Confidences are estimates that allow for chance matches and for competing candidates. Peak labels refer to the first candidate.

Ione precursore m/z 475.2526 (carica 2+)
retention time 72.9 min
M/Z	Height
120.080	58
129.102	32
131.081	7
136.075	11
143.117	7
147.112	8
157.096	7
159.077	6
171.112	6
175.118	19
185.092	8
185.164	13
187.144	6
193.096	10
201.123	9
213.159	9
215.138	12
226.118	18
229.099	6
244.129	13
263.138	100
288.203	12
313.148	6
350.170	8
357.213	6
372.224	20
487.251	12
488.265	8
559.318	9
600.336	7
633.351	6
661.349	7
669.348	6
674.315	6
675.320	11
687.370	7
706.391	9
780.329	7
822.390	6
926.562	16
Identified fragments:
y2 +PF 263.138
y3 +S 350.170
b2 +DK 244.129
b5 +SGV 487.251
b6 +L 600.336
b7 +S 687.370
b2-H2O 226.118
b3-H2O 313.148
b7-H2O 669.348
int. GV-CO 129.102
int. GV 157.096
int. SP 185.092
int. VL-CO 185.164
int. LS 201.123
int. VL 213.159
int. SGVL 357.213
int. KSGV 372.224
immonium F 120.080
Candidate: DKSGVLSPF
Chance of being right: 98%
PTMs: none
Calculated mass: 948.4916 Da
Precursor mass error: -1.1 ppm
Cleavages seen: 4 of 8
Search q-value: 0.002
Order not fixed by the main ion series: D1-K2, S3-V5, P8-F9

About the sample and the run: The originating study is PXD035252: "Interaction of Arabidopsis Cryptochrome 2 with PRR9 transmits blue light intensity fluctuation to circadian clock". The sample was taken from Arabidopsis thaliana. Proteins were proteolysed with trypsin. The instrument in this experiment was Orbitrap Fusion Lumos; ions were fragmented by HCD.